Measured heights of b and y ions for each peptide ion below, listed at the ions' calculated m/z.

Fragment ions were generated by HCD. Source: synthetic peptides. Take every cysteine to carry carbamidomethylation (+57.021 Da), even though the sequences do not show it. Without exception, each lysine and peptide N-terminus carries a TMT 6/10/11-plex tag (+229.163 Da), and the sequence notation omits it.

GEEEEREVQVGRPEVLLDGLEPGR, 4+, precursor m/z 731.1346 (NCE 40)
329.193 <100> [y3] 628.341 <79> [y6] 765.399 <45> [b18+++]
674.319 <33> [b4] 175.119 <32> [y1] 856.452 <25> [y8]
743.368 <24> [y7] 545.277 <22> [b3] 784.406 <20> [b19+++]
658.320 <18> [b9++] 750.073 <17> [y20+++] 865.115 <16> [b21+++]
969.536 <16> [y9] 618.645 <14> [b14+++] 1294.700 <13> [y12]
416.234 <11> [b2] 480.235 <11> [b6++] 543.279 <11> [b12+++]
803.362 <11> [b5] 917.513 <11> [y17++] 736.365 <9> [b11++]
822.101 <9> [b20+++] 1068.605 <9> [y10] 707.854 <8> [b10++]
867.979 <8> [y16++] 594.291 <7> [b8++] 689.362 <7> [b16+++]
707.059 <7> [y19+++] 982.034 <7> [y18++] 458.236 <6> [y4]
544.757 <6> [b7++] 803.949 <6> [y15++] 916.473 <6> [b23+++]
1176.106 <6> [b19++] 651.667 <4> [b15+++] 754.415 <4> [y14++]
793.087 <4> [y21+++] 1147.595 <4> [b18++] 287.192 <3> [b1]
571.320 <3> [y5] 814.416 <3> [b12++] 836.101 <3> [y22+++]
1033.539 <3> [b16++] 232.140 <2> [y2] 727.057 <2> [b17+++]
897.466 <2> [b22+++] 1197.647 <2> [y11] 927.463 <1> [b14++]
959.463 <1> [b6] 1088.506 <1> [b7] 1090.081 <1> [b17++]
1232.648 <1> [b20++] 1315.633 <1> [b9]

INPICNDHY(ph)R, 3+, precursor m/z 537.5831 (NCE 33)
457.297 <100> [b2] 555.208 <15> [y3] 944.308 <15> [y6]
667.434 <11> [b4] 784.277 <10> [y5] 472.658 <8> [y6++]
278.107 <7> [y3++] 418.149 <6> [y2] 670.234 <6> [y4]
343.254 <5> [b1] 175.119 <4> [y1] 335.621 <3> [y4++]
392.642 <3> [y5++] 554.350 <3> [b3] 577.726 <3> [y8++]
827.465 <2> [b5] 597.300 <1> [b8++] 634.748 <1> [y9++]
1056.535 <1> [b7]

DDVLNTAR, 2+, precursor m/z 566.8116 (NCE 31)
460.224 <100> [b2] 673.399 <96> [y6] 175.119 <84> [y1]
672.377 <53> [b4] 559.292 <52> [b3] 788.426 <38> [y7]
786.419 <37> [b5] 887.467 <33> [b6] 958.504 <33> [b7]
345.197 <29> [b1] 574.331 <15> [y5] 246.156 <14> [y2]
461.247 <11> [y4] 347.204 <8> [y3]